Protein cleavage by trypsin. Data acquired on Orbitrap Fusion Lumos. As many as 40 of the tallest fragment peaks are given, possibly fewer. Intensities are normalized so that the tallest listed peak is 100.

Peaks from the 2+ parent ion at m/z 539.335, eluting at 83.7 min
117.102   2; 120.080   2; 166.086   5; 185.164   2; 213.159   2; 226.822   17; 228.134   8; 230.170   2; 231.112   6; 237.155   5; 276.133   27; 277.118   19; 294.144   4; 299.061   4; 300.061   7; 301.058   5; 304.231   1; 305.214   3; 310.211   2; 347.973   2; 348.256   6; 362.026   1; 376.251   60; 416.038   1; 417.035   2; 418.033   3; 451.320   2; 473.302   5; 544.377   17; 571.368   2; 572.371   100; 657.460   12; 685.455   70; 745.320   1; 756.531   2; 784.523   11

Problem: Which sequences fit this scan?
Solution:
1. (+304.21)-APVIVQF - 99%

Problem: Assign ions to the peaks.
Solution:
y1: 166.086
y2: 294.144
b1: 376.251
b2: 473.302
b3: 572.371
b4: 685.455
b5: 784.523
y2-H2O: 276.133
y2-NH3: 277.118
a1: 348.256
a3: 544.377
a4: 657.460
a5: 756.531
int(VI-CO): 185.164
int(VI): 213.159
int(VQ): 228.134
int(PVI): 310.211
Imm-F: 120.080
intact tag: 305.214